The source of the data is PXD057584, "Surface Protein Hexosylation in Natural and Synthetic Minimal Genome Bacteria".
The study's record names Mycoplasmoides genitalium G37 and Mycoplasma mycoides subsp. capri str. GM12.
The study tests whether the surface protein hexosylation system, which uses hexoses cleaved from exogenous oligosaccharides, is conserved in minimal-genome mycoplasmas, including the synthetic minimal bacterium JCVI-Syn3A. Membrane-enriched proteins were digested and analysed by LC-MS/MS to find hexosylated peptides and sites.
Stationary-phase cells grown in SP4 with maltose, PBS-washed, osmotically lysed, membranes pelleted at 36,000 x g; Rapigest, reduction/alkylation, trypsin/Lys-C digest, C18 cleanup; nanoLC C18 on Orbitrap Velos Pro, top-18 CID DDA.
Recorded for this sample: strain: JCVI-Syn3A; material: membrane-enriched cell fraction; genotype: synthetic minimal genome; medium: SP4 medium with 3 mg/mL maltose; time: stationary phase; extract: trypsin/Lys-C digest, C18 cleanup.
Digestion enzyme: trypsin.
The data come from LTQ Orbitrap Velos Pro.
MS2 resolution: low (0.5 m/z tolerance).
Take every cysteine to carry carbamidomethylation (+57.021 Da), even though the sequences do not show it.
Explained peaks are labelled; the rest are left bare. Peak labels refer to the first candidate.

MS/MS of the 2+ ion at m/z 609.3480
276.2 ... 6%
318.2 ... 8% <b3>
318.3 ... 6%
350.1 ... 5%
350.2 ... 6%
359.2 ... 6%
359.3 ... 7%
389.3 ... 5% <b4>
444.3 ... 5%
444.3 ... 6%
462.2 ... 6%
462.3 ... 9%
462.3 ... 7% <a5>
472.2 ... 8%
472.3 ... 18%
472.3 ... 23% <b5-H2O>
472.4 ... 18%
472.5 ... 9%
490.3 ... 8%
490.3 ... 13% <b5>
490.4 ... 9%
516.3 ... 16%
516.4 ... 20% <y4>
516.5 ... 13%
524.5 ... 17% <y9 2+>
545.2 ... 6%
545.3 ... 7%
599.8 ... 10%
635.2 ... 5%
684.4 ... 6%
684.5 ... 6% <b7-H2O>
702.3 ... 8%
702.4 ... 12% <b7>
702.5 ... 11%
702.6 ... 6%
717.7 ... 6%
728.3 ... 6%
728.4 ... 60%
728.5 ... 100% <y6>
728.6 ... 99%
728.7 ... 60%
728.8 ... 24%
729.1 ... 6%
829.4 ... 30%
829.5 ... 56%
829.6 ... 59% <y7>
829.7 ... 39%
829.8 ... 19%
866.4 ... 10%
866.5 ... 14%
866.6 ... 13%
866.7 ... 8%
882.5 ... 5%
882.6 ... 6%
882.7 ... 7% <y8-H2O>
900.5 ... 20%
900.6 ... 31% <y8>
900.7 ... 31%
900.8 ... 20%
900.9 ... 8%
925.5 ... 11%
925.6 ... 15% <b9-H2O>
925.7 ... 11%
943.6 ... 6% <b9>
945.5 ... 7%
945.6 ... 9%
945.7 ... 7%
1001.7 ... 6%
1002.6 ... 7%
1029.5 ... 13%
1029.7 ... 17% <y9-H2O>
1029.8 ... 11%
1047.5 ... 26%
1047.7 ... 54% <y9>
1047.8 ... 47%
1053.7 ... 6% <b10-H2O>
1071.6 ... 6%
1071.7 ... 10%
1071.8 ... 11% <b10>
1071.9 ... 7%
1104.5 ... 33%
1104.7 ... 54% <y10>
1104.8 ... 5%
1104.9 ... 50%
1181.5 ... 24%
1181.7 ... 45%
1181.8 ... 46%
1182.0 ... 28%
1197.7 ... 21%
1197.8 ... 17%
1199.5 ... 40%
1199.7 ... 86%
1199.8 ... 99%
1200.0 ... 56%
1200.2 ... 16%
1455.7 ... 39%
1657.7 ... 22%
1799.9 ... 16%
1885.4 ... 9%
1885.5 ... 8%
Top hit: IGFATPDQLKK
Match probability: 0.90
Mods: none
Precursor error: -0.1 ppm
Bond coverage: 8 of 10
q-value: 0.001
Protein match: Thioredoxin (trxA, A0AAE2EII2)
Location: 89-99
Termini: one end was not made by the enzyme